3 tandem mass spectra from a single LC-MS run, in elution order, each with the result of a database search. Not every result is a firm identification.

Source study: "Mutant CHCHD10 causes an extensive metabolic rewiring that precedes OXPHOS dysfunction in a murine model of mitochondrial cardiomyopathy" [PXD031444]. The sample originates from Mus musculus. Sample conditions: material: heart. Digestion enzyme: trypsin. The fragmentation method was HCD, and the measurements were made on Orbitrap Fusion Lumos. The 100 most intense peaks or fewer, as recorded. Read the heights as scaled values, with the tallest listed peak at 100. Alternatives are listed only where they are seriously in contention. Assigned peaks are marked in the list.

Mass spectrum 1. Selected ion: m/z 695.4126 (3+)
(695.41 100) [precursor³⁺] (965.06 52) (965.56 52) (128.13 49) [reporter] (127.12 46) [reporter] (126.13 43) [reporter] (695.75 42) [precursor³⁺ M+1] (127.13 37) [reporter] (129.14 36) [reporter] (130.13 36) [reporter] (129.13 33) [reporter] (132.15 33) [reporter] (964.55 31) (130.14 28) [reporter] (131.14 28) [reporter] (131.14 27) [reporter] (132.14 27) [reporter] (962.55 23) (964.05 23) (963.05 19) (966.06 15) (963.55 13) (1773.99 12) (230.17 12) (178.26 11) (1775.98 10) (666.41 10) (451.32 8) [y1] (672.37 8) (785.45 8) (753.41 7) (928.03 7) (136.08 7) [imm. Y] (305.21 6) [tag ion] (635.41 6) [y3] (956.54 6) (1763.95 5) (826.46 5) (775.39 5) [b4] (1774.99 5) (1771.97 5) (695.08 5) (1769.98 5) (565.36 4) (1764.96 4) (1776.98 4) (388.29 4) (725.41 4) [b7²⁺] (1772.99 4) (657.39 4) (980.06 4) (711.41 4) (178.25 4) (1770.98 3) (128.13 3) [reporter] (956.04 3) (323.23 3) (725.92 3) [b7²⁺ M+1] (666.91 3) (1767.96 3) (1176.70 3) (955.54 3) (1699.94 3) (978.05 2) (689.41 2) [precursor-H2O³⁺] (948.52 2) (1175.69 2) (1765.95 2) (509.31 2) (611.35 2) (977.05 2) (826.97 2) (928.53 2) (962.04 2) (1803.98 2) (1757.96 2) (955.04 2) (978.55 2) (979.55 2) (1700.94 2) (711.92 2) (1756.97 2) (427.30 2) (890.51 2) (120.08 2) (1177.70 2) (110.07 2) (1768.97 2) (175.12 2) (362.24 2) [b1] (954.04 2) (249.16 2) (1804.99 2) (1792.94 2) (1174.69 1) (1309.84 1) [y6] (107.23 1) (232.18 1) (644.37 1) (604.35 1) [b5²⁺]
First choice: (+304.21)-GYLDK(+304.21)LEPSK(+304.21) and a sodium ion in place of a proton (+21.982 Da), position not fixed by the fragments (40%)

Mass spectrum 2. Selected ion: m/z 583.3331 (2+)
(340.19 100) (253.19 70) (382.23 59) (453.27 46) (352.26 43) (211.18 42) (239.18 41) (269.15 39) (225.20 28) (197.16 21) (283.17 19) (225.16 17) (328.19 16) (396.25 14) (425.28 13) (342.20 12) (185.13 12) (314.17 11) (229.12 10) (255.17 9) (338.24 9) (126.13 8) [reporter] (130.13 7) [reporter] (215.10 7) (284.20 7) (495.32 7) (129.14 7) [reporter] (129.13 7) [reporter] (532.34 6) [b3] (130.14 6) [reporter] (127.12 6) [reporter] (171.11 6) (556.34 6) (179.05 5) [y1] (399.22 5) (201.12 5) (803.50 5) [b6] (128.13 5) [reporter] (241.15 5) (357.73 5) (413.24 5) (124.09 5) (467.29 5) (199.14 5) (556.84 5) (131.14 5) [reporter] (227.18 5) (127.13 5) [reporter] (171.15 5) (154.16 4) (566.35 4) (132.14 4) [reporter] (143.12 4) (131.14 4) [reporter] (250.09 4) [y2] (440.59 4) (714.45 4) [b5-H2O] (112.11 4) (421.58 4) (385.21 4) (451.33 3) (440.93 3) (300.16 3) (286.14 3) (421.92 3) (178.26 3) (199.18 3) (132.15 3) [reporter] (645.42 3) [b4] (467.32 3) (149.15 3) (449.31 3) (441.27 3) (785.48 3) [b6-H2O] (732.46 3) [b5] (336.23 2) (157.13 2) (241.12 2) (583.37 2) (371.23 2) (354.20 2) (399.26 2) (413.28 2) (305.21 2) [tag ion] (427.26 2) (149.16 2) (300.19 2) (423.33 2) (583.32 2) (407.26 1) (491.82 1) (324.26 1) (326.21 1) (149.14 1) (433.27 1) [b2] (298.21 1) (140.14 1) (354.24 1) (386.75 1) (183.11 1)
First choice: (+304.21)-AGVISALAC(+57.02) (70%)

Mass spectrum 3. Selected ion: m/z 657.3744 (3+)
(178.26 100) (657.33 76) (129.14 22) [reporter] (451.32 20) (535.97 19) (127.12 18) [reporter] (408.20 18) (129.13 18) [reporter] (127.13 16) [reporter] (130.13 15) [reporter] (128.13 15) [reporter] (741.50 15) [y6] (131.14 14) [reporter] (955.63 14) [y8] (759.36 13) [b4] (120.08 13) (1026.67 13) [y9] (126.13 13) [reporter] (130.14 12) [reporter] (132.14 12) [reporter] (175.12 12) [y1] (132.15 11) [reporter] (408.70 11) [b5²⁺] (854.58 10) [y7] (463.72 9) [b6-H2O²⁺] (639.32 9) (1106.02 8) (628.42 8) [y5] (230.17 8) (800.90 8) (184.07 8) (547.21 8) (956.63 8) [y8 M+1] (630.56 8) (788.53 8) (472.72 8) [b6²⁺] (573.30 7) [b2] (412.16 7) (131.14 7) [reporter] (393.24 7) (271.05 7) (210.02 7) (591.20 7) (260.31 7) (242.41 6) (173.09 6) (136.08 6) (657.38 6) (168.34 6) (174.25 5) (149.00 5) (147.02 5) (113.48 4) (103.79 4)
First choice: (+304.21)-H(+15.99)DADGQATLLNLLLR (75%)